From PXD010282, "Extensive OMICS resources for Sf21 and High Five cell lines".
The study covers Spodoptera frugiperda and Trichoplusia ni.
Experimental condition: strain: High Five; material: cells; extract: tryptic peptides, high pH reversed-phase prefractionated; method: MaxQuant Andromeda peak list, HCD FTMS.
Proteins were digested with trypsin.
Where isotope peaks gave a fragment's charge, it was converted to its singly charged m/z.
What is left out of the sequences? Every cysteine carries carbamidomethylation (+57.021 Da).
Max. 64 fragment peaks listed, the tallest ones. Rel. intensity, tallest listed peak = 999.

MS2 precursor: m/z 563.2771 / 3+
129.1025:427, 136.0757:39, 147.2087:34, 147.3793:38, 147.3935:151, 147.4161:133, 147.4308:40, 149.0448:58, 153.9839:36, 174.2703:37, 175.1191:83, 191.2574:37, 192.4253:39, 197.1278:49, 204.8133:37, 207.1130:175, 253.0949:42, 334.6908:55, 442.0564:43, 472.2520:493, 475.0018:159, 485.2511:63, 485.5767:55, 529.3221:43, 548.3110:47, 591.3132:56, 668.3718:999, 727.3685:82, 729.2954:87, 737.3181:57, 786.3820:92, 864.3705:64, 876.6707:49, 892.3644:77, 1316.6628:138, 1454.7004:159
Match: SFHDGQGYKPVPAER 0.99
Molecular formula: C75H110N22O23
Mass error: -1.2 ppm
Backbone bonds with an ion: 7 of 14
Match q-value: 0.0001
Measured neutral mass: 1686.809 Da
Order not shown by the fragments: S1-F2, D4-G7, P10-V11, P12-E14
Peak labels:
| m/z | ion |
|---|---|
| 136.08 | immonium Y |
| 175.12 | y1 |
| 197.13 | internal PV |
| 207.11 | a2 |
| 253.09 | internal HD |
| 334.69 | y6(2+) |
| 472.25 | y4 |
| 668.37 | y6 |
| 727.37 | y13(2+) |
| 729.30 | b7 |
| 864.37 | a8 |
| 892.36 | b8 |
| 1316.66 | y12 |